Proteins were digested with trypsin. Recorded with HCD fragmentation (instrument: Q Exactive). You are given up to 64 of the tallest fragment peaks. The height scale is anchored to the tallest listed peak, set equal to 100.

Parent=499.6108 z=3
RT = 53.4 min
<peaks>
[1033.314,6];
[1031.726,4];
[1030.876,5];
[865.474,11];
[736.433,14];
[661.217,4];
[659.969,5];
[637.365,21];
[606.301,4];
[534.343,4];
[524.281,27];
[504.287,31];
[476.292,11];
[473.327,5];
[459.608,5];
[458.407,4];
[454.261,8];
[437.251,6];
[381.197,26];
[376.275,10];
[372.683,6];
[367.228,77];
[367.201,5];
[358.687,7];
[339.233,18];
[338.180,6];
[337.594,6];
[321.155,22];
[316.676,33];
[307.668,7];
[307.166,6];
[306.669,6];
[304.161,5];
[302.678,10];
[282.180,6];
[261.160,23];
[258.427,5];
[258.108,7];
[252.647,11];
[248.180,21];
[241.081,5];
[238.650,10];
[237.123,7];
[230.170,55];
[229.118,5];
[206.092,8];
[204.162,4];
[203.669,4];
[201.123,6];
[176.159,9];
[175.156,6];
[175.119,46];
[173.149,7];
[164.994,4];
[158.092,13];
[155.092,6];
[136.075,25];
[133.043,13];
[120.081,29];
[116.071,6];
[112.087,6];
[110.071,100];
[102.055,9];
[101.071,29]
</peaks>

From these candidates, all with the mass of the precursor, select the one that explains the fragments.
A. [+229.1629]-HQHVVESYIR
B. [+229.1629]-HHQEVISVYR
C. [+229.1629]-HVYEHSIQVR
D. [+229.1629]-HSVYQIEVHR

Candidate B.

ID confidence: 99%
Interpreted peaks: y1 = 175.119, y2 = 338.180, y3 = 437.251, y4 = 524.281, y5 = 637.365, y6 = 736.433, y7 = 865.474, b1 = 367.228, b2 = 504.287, b2^2 = 252.647, b3^2 = 316.676, b4^2 = 381.197, y1-NH3 = 158.092, y2-NH3 = 321.155, b3-H2O^2 = 307.668, b4-NH3^2 = 372.683, a1 = 339.233, a2 = 476.292, int IS = 201.123, int EV = 229.118, int QE = 258.108, immonium Q = 101.071, immonium E = 102.055, immonium H = 110.071, immonium R-NH3 = 112.087, immonium Y = 136.075, cleaved tag = 230.170